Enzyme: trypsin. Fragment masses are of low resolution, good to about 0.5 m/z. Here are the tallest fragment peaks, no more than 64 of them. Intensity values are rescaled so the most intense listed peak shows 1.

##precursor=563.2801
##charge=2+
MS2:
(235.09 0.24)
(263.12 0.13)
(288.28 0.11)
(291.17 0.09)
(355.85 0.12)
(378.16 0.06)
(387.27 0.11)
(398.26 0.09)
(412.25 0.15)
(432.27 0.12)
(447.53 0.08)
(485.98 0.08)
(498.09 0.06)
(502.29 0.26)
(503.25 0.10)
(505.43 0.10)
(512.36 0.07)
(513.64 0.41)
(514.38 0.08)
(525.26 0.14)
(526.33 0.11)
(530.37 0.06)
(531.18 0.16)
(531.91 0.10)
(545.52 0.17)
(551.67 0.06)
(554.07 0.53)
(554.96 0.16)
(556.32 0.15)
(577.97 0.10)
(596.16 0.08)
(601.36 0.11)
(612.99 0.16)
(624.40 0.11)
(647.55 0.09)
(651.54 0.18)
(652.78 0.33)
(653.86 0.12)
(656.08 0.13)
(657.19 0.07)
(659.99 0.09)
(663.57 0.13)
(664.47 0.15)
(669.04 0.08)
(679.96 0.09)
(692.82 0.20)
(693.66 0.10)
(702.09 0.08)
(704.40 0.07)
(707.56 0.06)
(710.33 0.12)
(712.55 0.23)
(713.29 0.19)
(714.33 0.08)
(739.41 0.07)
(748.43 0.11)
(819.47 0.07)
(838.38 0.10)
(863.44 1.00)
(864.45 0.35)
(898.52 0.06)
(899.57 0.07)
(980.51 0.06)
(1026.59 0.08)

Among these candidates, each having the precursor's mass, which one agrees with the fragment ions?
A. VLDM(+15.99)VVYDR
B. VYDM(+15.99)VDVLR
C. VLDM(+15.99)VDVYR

The answer is B. Matched b and y ions per candidate: 3 for A, 15 for B and 3 for C.

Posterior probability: 99%
Labelled peaks: y7 at 863.44, parent-H2O(2+) at 554.07, y8(2+) at 513.64, y7 isotope at 864.45, y4 at 502.29, a2 at 235.09, b4 at 525.26, b2 at 263.12, y7(2+) at 432.27, y3 at 387.27, y2 at 288.28, b5 at 624.40, y5 at 601.36, y6 at 748.43, y4 isotope at 503.25, b7 at 838.38, y8 at 1026.59, b6 at 739.41, b3 at 378.16